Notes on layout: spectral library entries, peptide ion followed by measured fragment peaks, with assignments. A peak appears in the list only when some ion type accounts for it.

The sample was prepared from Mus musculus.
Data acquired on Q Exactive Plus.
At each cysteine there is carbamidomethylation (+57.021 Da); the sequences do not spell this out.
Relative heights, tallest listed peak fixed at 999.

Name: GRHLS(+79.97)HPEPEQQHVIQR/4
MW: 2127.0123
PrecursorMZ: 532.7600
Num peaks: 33
175.118 87 y1
197.102 27 b2-17
199.107 180 int(PE-28)
214.129 38 b2
227.102 218 int(PE)
303.177 57 y2
326.701 74 y5(2+)
335.678 95 b6-98(2+)
351.189 28 b3
355.160 54 int(PEQ)
378.870 34 y9(3+)
416.260 295 y3
446.242 40 y7-17(2+)
448.726 149 b8-98(2+)
454.236 214 y11(3+)
464.272 55 b4
483.217 34 int(PEQQ)
508.264 999 precursor-98(4+)
508.515 921 precursor-98(4+)+i
515.328 329 y4
559.289 60 y9-17(2+)
561.774 92 b10-98(2+)
567.802 597 y9(2+)
623.320 66 y10-18(2+)
625.803 95 b11-98(2+)
632.324 41 y10(2+)
652.381 154 y5
670.351 426 b6-98
680.849 118 y11(2+)
689.832 161 b12-98(2+)
780.445 48 y6
908.507 30 y7
1134.593 55 y9
Est. probability: 99%